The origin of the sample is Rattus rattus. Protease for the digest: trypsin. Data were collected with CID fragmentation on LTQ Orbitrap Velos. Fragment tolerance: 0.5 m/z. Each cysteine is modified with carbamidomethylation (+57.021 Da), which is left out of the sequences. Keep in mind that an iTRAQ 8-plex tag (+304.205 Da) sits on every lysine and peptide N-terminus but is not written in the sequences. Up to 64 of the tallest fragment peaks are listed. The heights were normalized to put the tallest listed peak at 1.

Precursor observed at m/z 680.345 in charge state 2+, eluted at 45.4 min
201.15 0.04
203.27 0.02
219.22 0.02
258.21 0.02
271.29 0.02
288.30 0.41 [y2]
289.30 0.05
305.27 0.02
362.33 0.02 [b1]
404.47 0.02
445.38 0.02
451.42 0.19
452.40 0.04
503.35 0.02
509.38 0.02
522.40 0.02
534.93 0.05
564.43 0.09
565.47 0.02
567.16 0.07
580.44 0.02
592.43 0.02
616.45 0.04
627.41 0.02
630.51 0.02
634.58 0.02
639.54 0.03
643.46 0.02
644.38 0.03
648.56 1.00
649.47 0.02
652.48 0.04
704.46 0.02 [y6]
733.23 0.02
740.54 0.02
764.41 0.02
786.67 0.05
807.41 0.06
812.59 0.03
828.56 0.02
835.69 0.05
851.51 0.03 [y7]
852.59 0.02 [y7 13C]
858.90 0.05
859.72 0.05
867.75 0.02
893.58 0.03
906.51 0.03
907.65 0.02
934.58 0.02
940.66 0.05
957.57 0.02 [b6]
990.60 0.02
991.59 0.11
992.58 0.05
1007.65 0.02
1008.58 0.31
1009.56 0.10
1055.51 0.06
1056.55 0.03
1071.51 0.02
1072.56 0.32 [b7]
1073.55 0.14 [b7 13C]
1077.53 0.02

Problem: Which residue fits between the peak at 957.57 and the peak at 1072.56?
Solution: Spacing 114.99 -> aspartate (D), residue mass 115.03.

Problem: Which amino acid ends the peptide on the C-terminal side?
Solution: Arginine, symbol R.

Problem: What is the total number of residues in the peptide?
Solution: The peptide has 9 residues.

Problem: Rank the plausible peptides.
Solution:
1. GM(+15.99)FTAEDLR | 99%

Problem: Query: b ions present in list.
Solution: b1, b6 and b7.

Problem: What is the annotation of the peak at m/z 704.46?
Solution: m/z 704.46 corresponds to y6, i.e. the last 6 residues (TAEDLR), charge 1+.

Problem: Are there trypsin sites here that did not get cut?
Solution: Zero missed sites.